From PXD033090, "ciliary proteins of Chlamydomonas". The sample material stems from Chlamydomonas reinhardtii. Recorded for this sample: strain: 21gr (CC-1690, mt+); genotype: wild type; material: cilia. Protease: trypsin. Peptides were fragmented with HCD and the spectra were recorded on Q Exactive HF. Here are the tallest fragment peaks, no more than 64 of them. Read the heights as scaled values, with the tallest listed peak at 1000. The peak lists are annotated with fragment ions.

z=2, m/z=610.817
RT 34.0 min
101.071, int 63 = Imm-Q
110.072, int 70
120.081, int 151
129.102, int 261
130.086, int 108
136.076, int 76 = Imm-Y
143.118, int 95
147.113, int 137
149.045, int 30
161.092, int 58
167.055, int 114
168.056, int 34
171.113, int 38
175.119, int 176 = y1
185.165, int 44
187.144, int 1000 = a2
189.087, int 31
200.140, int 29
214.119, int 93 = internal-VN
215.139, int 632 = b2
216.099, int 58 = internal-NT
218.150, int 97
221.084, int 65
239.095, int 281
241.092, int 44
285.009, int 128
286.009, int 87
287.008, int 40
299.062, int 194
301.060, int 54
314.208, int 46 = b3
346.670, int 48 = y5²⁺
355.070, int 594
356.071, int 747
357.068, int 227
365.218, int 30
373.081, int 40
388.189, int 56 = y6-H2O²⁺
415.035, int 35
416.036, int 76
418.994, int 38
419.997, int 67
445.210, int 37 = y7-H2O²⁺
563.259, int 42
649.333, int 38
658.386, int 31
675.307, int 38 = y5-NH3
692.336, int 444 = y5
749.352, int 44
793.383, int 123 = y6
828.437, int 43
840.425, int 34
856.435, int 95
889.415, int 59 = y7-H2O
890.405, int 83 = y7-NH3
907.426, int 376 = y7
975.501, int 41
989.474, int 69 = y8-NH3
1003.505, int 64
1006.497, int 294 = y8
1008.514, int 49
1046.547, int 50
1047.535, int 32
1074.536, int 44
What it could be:
1. TLVNTPYQER [99%]
PTMs: none
Monoisotopic mass: 1219.6197 Da
Bonds covered: 5 of 9
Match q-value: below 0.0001
From protein: Uncharacterized protein (CHLRE_17g702250v5, A0A2K3CP03)
Protein positions: 102-111
Stretches of unproven order: T1-L2, P6-E9